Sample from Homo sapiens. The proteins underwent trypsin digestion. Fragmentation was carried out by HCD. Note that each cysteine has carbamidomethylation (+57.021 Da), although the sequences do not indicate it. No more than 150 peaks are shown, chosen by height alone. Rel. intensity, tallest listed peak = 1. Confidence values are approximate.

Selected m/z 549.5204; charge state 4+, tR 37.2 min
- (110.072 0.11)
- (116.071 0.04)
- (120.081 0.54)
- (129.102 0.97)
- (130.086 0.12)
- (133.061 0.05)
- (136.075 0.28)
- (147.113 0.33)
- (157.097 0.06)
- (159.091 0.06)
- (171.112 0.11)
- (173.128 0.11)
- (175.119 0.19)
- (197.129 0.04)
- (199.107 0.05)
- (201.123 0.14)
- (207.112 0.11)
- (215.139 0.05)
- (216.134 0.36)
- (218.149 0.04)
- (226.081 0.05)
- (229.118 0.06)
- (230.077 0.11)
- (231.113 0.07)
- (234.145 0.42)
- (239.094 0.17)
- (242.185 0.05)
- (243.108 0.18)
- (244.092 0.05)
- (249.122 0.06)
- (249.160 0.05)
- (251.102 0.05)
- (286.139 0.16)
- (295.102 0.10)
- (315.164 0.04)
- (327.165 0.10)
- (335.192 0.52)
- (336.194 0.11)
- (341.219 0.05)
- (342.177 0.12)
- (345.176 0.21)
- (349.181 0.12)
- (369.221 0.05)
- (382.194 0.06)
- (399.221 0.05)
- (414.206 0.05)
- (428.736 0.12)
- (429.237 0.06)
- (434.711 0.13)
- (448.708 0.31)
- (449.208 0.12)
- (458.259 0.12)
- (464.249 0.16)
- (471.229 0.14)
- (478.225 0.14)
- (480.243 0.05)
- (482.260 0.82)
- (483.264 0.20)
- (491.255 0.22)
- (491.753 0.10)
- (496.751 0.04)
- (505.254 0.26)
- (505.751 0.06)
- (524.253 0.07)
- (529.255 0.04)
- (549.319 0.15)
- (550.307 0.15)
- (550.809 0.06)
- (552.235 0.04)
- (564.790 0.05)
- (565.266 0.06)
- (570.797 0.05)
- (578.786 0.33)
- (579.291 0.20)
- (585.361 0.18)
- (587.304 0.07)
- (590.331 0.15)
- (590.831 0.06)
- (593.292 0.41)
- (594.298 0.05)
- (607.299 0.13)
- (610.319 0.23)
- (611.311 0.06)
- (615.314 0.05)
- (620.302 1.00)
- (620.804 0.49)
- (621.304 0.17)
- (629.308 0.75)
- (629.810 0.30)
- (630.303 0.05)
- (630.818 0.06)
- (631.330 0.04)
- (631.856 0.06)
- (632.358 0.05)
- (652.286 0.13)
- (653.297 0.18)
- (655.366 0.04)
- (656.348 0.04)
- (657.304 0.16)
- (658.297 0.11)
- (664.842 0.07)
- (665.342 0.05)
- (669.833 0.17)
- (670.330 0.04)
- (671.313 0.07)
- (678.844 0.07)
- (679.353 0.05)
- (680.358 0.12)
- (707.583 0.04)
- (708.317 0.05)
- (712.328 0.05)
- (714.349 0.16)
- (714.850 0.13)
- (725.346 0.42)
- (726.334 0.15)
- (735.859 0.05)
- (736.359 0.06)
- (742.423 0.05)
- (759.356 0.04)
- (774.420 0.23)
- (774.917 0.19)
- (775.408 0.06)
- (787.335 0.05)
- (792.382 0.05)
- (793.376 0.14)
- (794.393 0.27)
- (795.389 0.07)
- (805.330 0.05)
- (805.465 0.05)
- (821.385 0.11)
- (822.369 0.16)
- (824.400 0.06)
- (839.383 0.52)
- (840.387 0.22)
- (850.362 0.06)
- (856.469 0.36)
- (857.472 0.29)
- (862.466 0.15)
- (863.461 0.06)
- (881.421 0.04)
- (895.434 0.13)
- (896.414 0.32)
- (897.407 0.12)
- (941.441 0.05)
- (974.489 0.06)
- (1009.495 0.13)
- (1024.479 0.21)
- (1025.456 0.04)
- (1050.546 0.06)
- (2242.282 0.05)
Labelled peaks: 620.302 (b(11)-H2O^2+), 129.102 (y(1)-H2O), 482.260 (y(4)), 629.308 (b(11)^2+), 120.081 (immonium F), 839.383 (y(7)), 335.192 (y(3)), 620.804 (b(11)-H2O^2+ 13C), 234.145 (y(2)), 725.346 (y(6)), 593.292 (y(5)-NH3), 216.134 (b(2)), 147.113 (y(1)), 578.786 (b(10)^2+), 896.414 (b(8)), 448.708 (b(8)^2+), 629.810 (b(11)^2+ 13C), 505.254 (b(9)^2+), 610.319 (y(5)), 840.387 (y(7) 13C), 345.176 (b(3)), 579.291 (b(10)^2+ 13C), 483.264 (y(4) 13C), 621.304 (b(11)-H2O^2+ 13C2), 669.833 (b(12)-H2O^2+), 822.369 (y(7)-NH3), 464.249 (y(4)-H2O), 793.376 (b(14)^2+), 201.123 (internal-TV), 1009.495 (b(9)), 449.208 (b(8)^2+ 13C), 130.086 (y(1)-NH3), 458.259 (b(4)), 110.072 (immonium H), 230.077 (internal-ND), 821.385 (y(7)-H2O), 173.128 (internal-TV-CO), 336.194 (y(3) 13C), 327.165 (b(3)-H2O), 678.844 (b(12)^2+), 231.113 (internal-FT-H2O), 587.304 (b(5)), 736.359 (b(13)^2+ 13C), 249.122 (internal-FT), 594.298 (y(5)-NH3 13C), 244.092 (internal-DQ), 735.859 (b(13)^2+), 199.107 (b(2)-NH3), 708.317 (y(6)-NH3), 315.164 (internal-TVN), 670.330 (b(12)-H2O^2+ 13C), 529.255 (b(14)^3+), 759.356 (b(7))
Best candidate: SKEIEN(deam)GHIFTVNDQFTSK (confident, 99%)
Calculated mass: 2194.0542 Da; Bond coverage: 16 of 18; Protein match: Cullin-3 (CUL3, Q13618); Precursor neutral mass: 2194.052 Da